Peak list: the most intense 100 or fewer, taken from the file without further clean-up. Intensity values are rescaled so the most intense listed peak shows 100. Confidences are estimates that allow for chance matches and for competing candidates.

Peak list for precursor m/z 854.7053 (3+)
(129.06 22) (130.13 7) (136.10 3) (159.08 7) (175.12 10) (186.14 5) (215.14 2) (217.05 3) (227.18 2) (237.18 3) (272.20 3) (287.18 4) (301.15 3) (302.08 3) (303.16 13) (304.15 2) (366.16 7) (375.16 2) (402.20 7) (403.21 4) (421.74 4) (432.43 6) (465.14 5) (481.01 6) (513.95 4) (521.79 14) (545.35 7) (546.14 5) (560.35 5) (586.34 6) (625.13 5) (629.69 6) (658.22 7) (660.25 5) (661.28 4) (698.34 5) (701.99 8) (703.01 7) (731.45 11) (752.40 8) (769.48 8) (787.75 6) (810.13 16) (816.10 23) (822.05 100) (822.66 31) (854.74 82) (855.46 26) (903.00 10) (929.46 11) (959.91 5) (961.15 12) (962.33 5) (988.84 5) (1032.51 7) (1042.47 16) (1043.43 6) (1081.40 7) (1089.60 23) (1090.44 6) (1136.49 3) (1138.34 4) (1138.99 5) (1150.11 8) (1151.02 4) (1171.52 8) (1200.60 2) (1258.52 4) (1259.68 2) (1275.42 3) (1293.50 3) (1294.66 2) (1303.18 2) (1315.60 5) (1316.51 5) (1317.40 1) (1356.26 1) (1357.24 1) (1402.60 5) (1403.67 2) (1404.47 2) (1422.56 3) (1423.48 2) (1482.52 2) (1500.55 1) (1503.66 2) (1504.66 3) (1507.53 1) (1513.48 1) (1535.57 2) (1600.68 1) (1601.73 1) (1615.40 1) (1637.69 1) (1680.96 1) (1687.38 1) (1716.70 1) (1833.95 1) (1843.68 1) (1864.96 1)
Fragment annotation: 175.12: y1; 287.18: b3; 303.16: y2; 402.20: b4; 521.79: y9-H3PO4++; 545.35: y4; 586.34: y10-H3PO4++; 660.25: b7; 698.34: y12-H2O++; 701.99: y13-H3PO4++; 731.45: y6; 752.40: y14-H3PO4++; 810.13: y15-H3PO4++; 822.05: prec-H3PO4+++; 903.00: y16-H3PO4++; 929.46: y8-H3PO4; 959.91: y17-H3PO4++; 1042.47: y9-H3PO4; 1043.43: y9-H3PO4 isotope; 1089.60: y20-H3PO4++; 1171.52: y10-H3PO4; 1293.50: b13; 1294.66: b13 isotope; 1315.60: y12-H3PO4; 1316.51: y12-H3PO4 isotope; 1402.60: y13-H3PO4; 1403.67: y13-H3PO4 isotope; 1422.56: b14; 1423.48: b14 isotope; 1503.66: y14-H3PO4; 1535.57: b15; 1601.73: y14; 1716.70: y15
Ranked matches: {"TGKDSGNWDTSGSELS[Phospho]EGELEKR": 0.90}
Elemental formula: C101H161N30O46P | Calculated mass: 2561.0919 Da | Precursor error: +0.9 ppm | Bond coverage: 12 of 22 | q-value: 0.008 | Protein's organism: Mus musculus

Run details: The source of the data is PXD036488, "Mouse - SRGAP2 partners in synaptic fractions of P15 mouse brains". Sample species: Mus musculus. The study identifies proteins that form complexes with SRGAP2 in developing synapses. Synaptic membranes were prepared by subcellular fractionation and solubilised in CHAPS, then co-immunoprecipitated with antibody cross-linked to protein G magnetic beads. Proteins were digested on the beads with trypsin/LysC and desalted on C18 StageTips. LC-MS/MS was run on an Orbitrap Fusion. Recorded for this sample: strain: Swiss; material: brain synaptic membrane fraction; time: postnatal day 15; extract: co-immunoprecipitation, on-bead tryptic digest. Protease: trypsin. Instrument = Orbitrap Fusion; fragmentation = HCD. The fragment scans are low resolution (about ±0.5 m/z).